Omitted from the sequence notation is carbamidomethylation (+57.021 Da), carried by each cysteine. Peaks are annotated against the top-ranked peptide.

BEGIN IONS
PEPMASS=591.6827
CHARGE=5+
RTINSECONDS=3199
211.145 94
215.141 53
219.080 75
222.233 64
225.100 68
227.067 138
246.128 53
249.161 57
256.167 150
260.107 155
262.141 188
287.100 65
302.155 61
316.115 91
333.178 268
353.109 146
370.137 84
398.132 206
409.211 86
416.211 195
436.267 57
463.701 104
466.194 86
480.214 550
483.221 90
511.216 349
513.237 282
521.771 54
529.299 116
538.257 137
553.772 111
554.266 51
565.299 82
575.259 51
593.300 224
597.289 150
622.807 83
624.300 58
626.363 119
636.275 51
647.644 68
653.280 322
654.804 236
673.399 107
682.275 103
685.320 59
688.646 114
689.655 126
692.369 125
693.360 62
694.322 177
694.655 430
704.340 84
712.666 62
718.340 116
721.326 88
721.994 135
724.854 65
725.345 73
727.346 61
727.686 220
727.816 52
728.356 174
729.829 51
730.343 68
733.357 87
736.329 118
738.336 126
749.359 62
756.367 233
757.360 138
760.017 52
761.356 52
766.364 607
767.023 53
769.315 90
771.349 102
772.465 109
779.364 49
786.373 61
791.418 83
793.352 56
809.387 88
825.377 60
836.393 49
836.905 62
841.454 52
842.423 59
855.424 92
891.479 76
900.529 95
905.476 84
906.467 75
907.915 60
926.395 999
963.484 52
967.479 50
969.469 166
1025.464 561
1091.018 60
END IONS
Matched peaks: 262.141: y2 +DK, 333.178: y3 +A, 480.214: y4 +M[Oxidation], 593.300: y5 +I, 756.367: y6 +Y, 855.424: y7 +V, 969.469: y8 +N, 553.772: y9(2+) +H, 597.289: y10(2+) +S, 654.804: y11(2+) +N[Deamidated], 736.329: y12(2+) +Y, 793.352: y13(2+) +N, 809.387: y20(3+), 836.393: b8, 529.299: y5-CH4SO, 692.369: y6-CH4SO, 905.476: y8-CH4SO, 521.771: y9-CH4SO(2+), 727.816: y12-NH3(2+), 761.356: y13-CH4SO(2+), 227.067: b2-H2O, 398.132: b4-H2O, 511.216: b5-H2O, 624.300: b6-H2O, 733.357: b13-H2O(2+), 1091.018: b19-H2O(2+), 287.100: DGN internal, 436.267: LGHK internal
Candidate sequences:
#1 EDGNILGHKLEYNYN[Deamidated]SHNVYIM[Oxidation]ADK [0.95]
Modified residues: deamidation on N15 and oxidation on M22
Precursor mass error: +7.4 ppm
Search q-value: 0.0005
Protein match: Green fluorescent protein (GFP, P42212)
Protein positions: 132-156
Organism: Aequorea victoria
Observed mass: 2953.377 Da

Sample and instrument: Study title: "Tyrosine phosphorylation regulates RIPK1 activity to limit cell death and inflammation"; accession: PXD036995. Sampled organism(s): Homo sapiens. Cleavage enzyme: trypsin. Spectra were acquired by HCD fragmentation; the instrument was Orbitrap Fusion.